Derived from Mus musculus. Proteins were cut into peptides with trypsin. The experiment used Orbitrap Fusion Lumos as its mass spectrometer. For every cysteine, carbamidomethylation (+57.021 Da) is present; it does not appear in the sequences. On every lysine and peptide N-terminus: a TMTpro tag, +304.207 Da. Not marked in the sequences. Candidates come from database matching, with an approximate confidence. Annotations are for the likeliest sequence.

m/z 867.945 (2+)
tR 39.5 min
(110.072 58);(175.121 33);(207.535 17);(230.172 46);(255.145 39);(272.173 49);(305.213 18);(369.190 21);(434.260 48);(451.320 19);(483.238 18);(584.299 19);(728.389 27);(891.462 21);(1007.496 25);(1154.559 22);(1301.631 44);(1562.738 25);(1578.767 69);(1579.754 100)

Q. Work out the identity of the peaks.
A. [(175.12, "y1+"), (272.17, "y2+"), (1007.50, "y9+"), (1154.56, "y10+"), (1301.63, "y11+"), (434.26, "b1+"), (891.46, "b4+"), (255.15, "y2-NH3+"), (369.19, "y3-NH3+"), (483.24, "y4-NH3+")]

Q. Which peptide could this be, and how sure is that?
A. EFFYTAATNNPR (99%)

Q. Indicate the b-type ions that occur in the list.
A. b1 and b4.

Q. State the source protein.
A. Cryptochrome-2 (Cry2, Q9R194), residues 312 to 323; it is shared, with other genes numbering 1.

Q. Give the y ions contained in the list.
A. y1, y2, y9, y10 and y11.